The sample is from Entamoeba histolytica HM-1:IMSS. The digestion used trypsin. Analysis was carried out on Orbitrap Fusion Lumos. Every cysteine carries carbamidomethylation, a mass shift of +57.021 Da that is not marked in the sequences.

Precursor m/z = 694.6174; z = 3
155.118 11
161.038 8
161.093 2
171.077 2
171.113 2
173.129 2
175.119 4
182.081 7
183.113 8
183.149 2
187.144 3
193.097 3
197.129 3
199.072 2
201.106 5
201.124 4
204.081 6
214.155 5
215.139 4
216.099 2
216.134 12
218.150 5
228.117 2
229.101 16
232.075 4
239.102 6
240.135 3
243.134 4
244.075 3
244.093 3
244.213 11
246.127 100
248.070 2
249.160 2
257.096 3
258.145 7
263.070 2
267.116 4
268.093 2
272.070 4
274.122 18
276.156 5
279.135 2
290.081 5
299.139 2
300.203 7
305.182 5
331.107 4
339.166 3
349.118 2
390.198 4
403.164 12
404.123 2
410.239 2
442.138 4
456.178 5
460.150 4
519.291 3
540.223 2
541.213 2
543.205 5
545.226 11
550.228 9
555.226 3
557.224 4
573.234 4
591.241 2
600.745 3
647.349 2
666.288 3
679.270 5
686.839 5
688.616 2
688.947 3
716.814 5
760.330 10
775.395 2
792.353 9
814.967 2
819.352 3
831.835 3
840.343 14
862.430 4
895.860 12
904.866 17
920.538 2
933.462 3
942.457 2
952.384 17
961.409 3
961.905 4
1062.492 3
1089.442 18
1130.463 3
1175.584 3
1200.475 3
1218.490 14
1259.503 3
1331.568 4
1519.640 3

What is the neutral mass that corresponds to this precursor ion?
The expression (m/z − 1.00728) × 3 evaluates to 2080.830 Da.

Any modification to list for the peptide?
No, nothing to report.

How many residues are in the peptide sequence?
Residue count: 16.

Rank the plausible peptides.
CLECSTIEHCLECNEK (prob. 0.99)

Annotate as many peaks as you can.
276.156: y2, 390.198: y3, 550.228: y4, 679.270: y5, 792.353: y6, 952.384: y7, 1089.442: y8, 545.226: y8^2, 1218.490: y9, 1331.568: y10, 666.288: y10^2, 716.814: y11^2, 1519.640: y12, 760.330: y12^2, 840.343: y13^2, 904.866: y14^2, 961.409: y15^2, 274.122: b2, 403.164: b3, 1130.463: b9, 258.145: y2-18, 1200.475: y9-18, 600.745: y9-18^2, 831.835: y13-17^2, 895.860: y14-18^2, 246.127: a2, 688.616: precursor-18^3, 688.947: precursor-17^3, 187.144: internal TI-28, 197.129: internal TI-18, 215.139: internal TI, 216.099: internal NE-28, 243.134: internal LE, 244.093: internal NE, 248.070: internal CS, 272.070: internal EC-18, 290.081: internal EC, 331.107: internal CST-18, 349.118: internal CST, 404.123: internal ECN, 540.223: internal IEHC, 961.905: y15^2 iso1

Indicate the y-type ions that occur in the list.
y2, y3, y4, y5, y6, y7, y8, y9, y10, y11, y12, y13, y14 and y15.

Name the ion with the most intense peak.
The signal at m/z 246.127 corresponds to a2, namely the first 2 residues (CL), charge 1+, minus CO.

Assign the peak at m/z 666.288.
m/z 666.288, ion y10^2, the last 10 residues (IEHCLECNEK), charge 2+.

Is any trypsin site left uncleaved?
It has none.